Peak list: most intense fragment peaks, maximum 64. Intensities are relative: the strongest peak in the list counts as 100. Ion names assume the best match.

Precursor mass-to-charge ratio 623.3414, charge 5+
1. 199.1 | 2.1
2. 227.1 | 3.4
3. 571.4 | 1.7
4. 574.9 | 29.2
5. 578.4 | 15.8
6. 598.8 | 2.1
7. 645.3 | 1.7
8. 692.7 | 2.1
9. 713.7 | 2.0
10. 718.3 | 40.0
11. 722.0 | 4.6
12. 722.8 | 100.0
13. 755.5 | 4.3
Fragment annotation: y20^3+ at 755.5, b2 at 227.1, y18^3+ at 692.7, a2 at 199.1, b13^2+ at 713.7
Peptide: IIPVIWQTSSDGEFDYHKPLLSKPLTK (prob. 60%) or another sequence or form (prob. 40%)
Observed mass: 3111.671 Da

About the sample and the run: The study's record names Streptococcus agalactiae FSL S3-026 and Streptococcus dysgalactiae subsp. equisimilis SK1249. Peptidoglycan digests were filtered (5 kDa) and C18-desalted; gel bands and FASP-digested fractions were trypsin-digested. Nano-LC C18 reversed phase, data-dependent HCD on Q Exactive Plus or Orbitrap Fusion. The digestion used trypsin. Fragment tolerance: 0.5 m/z.